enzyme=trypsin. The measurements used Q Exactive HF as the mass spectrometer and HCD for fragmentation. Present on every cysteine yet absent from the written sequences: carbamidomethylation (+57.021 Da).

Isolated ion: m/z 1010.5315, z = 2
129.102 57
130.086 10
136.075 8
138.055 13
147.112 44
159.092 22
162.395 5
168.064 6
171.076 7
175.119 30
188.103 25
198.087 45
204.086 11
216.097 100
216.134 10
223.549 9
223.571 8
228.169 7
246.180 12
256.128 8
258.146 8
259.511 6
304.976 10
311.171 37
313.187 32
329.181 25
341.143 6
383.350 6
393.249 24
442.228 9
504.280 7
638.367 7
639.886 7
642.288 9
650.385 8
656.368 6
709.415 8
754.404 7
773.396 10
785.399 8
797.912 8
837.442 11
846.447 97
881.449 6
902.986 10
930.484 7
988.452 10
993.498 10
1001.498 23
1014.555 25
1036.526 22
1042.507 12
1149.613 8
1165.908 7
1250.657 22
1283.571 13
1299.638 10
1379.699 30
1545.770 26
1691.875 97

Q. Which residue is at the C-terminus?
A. That is lysine (K).

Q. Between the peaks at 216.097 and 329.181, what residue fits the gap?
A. The interval measures 113.084 and matches leucine or isoleucine (L/I), residue mass 113.084.

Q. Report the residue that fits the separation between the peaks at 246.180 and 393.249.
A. They sit 147.069 apart, and that matches phenylalanine (F) (residue mass 147.068).

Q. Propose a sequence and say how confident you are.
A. NTLPSKETIEQEKEFVK
Certainty: 99%

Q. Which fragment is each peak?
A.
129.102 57 y1-H2O+
130.086 10 y1-NH3+
136.075 8 ?
138.055 13 ?
147.112 44 y1+
159.092 22 ?
162.395 5 ?
168.064 6 ?
171.076 7 ?
175.119 30 ?
188.103 25 a2+
198.087 45 b2-H2O+
204.086 11 ?
216.097 100 b2+
216.134 10 int SK
223.549 9 ?
223.571 8 ?
228.169 7 y2-H2O+
246.180 12 y2+
256.128 8 ?
258.146 8 int KE
259.511 6 ?
304.976 10 ?
311.171 37 b3-H2O+
313.187 32 int PSK
329.181 25 b3+
341.143 6 ?
383.350 6 ?
393.249 24 y3+
442.228 9 int PSKE
504.280 7 y4-H2O+
638.367 7 ?
639.886 7 ?
642.288 9 ?
650.385 8 y5+
656.368 6 ?
709.415 8 ?
754.404 7 y12++
773.396 10 ?
785.399 8 ?
797.912 8 y13++
837.442 11 y14-H2O++
846.447 97 y14++
881.449 6 ?
902.986 10 y15++
930.484 7 ?
988.452 10 ?
993.498 10 ?
1001.498 23 ?
1014.555 25 ?
1036.526 22 y8+
1042.507 12 ?
1149.613 8 y9+
1165.908 7 ?
1250.657 22 y10+
1283.571 13 ?
1299.638 10 ?
1379.699 30 y11+
1545.770 26 ?
1691.875 97 y14+